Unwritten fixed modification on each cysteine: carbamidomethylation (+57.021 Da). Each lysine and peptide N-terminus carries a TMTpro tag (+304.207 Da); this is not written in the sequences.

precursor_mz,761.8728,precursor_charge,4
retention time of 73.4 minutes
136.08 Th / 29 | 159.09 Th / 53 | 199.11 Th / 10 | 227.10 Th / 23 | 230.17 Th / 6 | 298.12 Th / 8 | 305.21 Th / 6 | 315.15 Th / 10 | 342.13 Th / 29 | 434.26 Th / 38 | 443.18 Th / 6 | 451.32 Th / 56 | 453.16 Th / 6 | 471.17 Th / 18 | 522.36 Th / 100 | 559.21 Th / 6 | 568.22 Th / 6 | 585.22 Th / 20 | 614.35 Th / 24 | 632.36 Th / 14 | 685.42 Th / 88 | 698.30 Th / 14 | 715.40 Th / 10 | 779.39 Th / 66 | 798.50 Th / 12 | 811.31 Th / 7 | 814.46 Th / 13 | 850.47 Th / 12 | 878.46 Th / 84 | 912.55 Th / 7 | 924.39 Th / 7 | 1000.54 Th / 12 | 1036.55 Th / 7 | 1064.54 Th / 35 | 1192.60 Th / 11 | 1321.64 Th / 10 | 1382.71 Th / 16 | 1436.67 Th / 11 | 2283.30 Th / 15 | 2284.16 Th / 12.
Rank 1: EPTM[Oxidation]VWQEDPEPEDENLYAK - 0.99
Elemental formula: C122[13C]14H204N26[15N]4O46S; Monoisotopic mass: 3043.4618 Da; Explained intensity: 93%; Backbone bonds with an ion: 14 of 19
Ion assignments: 136.08 -> imm Y | 159.09 -> imm W | 199.11 -> internal-PT | 227.10 -> internal-PE | 305.21 -> cleaved tag | 315.15 -> internal-WQ | 342.13 -> internal-EDP | 434.26 -> b1 | 451.32 -> y1 | 471.17 -> internal-EDPE | 522.36 -> y2 | 559.21 -> internal-WQED | 568.22 -> internal-PEPED | 585.22 -> internal-PEDEN | 614.35 -> b3-18 | 632.36 -> b3 | 685.42 -> y3 | 698.30 -> internal-PEDENL | 715.40 -> b4-64 | 779.39 -> b4 | 798.50 -> y4 | 814.46 -> b5-64 | 850.47 -> a5 | 878.46 -> b5 | 912.55 -> y5 | 1000.54 -> b6-64 | 1036.55 -> a6 | 1064.54 -> b6 | 1192.60 -> b7 | 1321.64 -> b8 | 1382.71 -> y9 | 1436.67 -> b9

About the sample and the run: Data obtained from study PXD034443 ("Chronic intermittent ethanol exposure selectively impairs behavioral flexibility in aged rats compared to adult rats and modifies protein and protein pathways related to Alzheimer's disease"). The biological source of the sample is Rattus norvegicus. Conditions of this sample: material: hippocampus; time: aged (70 weeks old at start); tmt mix: ethanol gavage and water gavage rats; fraction: 8. Digestion enzyme: trypsin. Mass spectrometer: Q Exactive HF.